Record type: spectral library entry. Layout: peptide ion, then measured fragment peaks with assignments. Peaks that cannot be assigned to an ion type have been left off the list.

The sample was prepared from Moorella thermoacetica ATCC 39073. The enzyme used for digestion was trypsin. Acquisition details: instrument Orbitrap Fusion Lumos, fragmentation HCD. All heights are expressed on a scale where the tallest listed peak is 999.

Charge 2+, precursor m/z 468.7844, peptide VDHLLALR
110.071 887 imm H
158.093 221 y1-17
175.119 999 y1
359.242 219 y3
361.737 387 y6^2
410.248 266 y7-18^2
419.253 607 y7^2
472.325 536 y4
585.408 829 y5
837.497 699 y7
Est. probability: 0.99

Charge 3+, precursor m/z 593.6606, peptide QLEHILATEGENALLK
129.103 156 y1-18
130.087 155 y1-17
147.113 303 y1
157.134 396 internal LA-28
185.129 494 internal LA
260.197 250 y2
302.167 137 b5-18^2
358.709 150 b6-18^2
372.152 114 internal GENA
373.281 151 y3
380.194 105 internal LEH
394.229 108 b7-18^2
444.319 139 y4
490.241 361 b4-18
491.226 369 b4-17
508.251 211 b4
558.363 205 y5
603.326 227 b5-18
604.311 499 b5-17
621.335 286 b5
687.409 129 y6
717.394 370 b6-17
734.422 136 b6
744.425 999 y7
788.434 256 b7-17
805.457 157 b7
855.465 136 y8-18
873.469 494 y8
974.517 366 y9
1045.552 308 y10
Est. probability: 0.99

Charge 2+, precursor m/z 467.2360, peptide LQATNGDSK
129.102 41 y1-18
147.113 24 y1
172.071 13 internal NG
200.103 15 internal QA
214.155 25 a2
216.098 11 internal TN
216.134 31 y2-18
225.123 162 b2-17
234.145 248 y2
242.150 302 b2
287.099 21 internal NGD
302.632 16 y6-17^2
311.145 13 y6^2
313.187 44 b3
349.172 29 y3
374.131 12 internal NGDS
401.688 167 y8-18^2
406.193 98 y4
410.693 12 y8^2
503.210 30 y5-17
520.236 136 y5
603.275 19 y6-18
604.263 23 y6-17
621.284 209 y6
674.311 110 y7-18
692.321 999 y7
802.371 27 y8-18
803.354 266 y8-17
820.380 98 y8
Est. probability: 0.99